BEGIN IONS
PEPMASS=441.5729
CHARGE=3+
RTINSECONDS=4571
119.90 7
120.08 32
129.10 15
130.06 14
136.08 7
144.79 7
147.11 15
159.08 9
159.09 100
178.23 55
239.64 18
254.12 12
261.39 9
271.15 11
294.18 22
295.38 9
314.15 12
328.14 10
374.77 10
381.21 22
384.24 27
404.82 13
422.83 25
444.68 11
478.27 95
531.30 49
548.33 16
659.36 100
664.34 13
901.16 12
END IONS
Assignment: NRIFQWPSFK (prob. 0.99)
Modifications: none; Elemental formula: C64H91N17O14; Monoisotopic mass: 1321.6931 Da; Precursor mass error: +2.8 ppm; Neutral mass: 1321.697 Da; Order not fixed by the main ion series: N1-R2
Interpreted peaks: F immonium (120.08); y1-H2O+ (129.10); y1+ (147.11); W immonium (159.09); y4++ (239.64); b2-NH3+ (254.12); b2+ (271.15); y2+ (294.18); y3+ (381.21); b3+ (384.24); y4+ (478.27); b4+ (531.30); b5+ (659.36); y5+ (664.34)

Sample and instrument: Digestion of the proteins employed trypsin. Data were collected with HCD fragmentation on Orbitrap Fusion Lumos.